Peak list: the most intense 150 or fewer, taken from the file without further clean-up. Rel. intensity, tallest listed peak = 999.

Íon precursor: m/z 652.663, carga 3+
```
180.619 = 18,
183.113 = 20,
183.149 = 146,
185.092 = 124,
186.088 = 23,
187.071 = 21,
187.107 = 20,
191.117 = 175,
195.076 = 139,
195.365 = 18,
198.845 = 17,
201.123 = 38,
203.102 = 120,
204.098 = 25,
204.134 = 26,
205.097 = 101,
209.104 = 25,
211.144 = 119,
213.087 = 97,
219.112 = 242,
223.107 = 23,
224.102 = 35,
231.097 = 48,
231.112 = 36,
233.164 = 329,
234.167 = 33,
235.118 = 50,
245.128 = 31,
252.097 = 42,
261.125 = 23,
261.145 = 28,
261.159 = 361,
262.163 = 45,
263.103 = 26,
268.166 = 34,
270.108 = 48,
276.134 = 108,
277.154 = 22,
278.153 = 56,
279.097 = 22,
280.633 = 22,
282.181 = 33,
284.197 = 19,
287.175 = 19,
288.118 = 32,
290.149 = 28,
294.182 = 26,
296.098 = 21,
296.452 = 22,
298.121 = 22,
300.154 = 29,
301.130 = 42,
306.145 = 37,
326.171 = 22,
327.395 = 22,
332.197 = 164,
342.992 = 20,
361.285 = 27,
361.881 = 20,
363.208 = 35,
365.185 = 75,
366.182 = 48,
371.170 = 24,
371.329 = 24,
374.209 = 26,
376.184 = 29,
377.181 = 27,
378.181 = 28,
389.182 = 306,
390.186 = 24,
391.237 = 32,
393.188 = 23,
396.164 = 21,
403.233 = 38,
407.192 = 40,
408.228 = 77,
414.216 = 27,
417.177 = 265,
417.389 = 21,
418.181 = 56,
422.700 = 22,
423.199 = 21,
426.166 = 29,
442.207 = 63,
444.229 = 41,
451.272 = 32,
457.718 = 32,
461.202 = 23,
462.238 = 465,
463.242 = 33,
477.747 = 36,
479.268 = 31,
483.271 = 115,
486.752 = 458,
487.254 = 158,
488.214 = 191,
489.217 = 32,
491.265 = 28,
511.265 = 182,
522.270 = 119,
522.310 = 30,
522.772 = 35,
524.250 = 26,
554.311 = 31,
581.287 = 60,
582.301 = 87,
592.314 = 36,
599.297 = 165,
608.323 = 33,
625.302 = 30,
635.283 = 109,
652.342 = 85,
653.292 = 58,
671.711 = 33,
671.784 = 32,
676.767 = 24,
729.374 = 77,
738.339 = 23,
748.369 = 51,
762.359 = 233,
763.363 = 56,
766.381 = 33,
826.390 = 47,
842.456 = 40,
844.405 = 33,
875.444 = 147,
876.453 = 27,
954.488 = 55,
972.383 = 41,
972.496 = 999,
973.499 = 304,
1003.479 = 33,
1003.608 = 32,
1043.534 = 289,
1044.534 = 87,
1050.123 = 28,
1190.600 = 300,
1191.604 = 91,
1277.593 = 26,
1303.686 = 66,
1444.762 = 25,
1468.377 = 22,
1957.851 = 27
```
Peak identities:
278.153: y2 +MK
365.185: y3 +S
462.238: y4 +P
599.297: y5 +H
300.154: y5++
762.359: y6 +Y
875.444: y7 +L
972.496: y8 +P
486.752: y8++
1043.534: y9 +A
522.270: y9++
1190.600: y10 +F
1303.686: y11 +L
231.097: b2 +ET
288.118: b3 +G
766.381: b7
261.125: y2-NH3
444.229: y4-H2O
223.107: y4-NH3++
581.287: y5-H2O
954.488: y8-H2O
477.747: y8-H2O++
213.087: b2-H2O
270.108: b3-H2O
417.177: b4-H2O
488.214: b5-H2O
635.283: b6-H2O
748.369: b7-H2O
203.102: a2
183.149: PL-CO internal
185.092: PS internal
191.117: FA-CO internal
205.097: GF internal
211.144: PL internal
219.112: FA internal
233.164: FL-CO internal
235.118: HP internal
261.159: FL internal
276.134: GFA internal
277.154: LY internal
282.181: APL internal
301.130: YH internal
306.145: TGF internal
332.197: AFL internal
366.182: FAF internal
374.209: PLY internal
377.181: TGFA internal
408.228: FLF internal
414.216: LYH internal
423.199: GFAF internal
479.268: FAFL internal
511.265: PLYH internal
608.323: PLYHP internal
234.167: FL-CO internal iso1
262.163: FL internal iso1
418.181: b4-H2O iso1
463.242: y4 iso1
487.254: y8++ iso1
489.217: b5-H2O iso1
522.772: y9++ iso1
763.363: y6 iso1
876.453: y7 iso1
973.499: y8 iso1
1044.534: y9 iso1
1191.604: y10 iso1
ID: ETGFAFLFAPLYHPSMK
Reliability: secure, 99%
Close rivals: none
Molecular formula: C95H134N20O23S | Cleavages seen: 12 of 16 | Protein match: Anthranilate phosphoribosyltransferase (trpD, Q8KC17) | Residues whose order the peaks leave open: E1-T2, F4-F6, M16-K17

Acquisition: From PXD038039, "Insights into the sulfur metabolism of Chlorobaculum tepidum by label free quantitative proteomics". Species: Chlorobaculum tepidum TLS. Sample conditions: material: whole cell lysate; time: 40 hours post incubation. Digest: trypsin. MS2 fragmentation method: HCD.